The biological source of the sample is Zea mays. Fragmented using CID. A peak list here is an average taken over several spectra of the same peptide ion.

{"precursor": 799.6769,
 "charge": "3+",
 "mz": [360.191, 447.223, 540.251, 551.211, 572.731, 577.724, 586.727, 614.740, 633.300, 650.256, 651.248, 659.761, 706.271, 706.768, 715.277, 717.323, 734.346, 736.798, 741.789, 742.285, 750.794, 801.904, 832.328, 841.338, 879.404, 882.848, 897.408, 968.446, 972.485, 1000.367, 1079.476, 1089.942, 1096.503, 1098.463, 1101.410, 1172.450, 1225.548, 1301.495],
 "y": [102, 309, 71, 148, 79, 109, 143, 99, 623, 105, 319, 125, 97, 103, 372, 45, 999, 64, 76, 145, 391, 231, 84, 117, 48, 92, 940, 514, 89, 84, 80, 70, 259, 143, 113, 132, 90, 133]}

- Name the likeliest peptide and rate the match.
  SNPTSHSEC[Carbamidomethyl]TAEQAYTWSQGR
Match confidence: very strong, 99%
Could also be: none found

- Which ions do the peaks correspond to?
  y3 360.19
y4 447.22
b10 2+ 551.21
b11-H2O 2+ 577.72
b11 2+ 586.73
y5 633.30
b12 2+ 651.25
b13-H2O 2+ 706.27
b13-NH3 2+ 706.77
b13 2+ 715.28
y6-NH3 717.32
y6 734.35
b14-H2O 2+ 741.79
b14-NH3 2+ 742.29
b14 2+ 750.79
b15 2+ 832.33
y7-H2O 879.40
b16 2+ 882.85
y7 897.41
y8 968.45
b9 1000.37
y9-NH3 1079.48
y19-NH3 2+ 1089.94
y9 1096.50
y19 2+ 1098.46
b10 1101.41
b11 1172.45
y10 1225.55
b12 1301.50

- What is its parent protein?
  NADP-dependent malic enzyme, chloroplastic (MOD1, P16243), residues 491 to 511.

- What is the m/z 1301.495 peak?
  That peak, m/z 1301.495, is b12: the first 12 residues (SNPTSHSECTAE), charge 1+.

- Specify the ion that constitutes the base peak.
  m/z 734.346: y6, the last 6 residues (TWSQGR), charge 1+.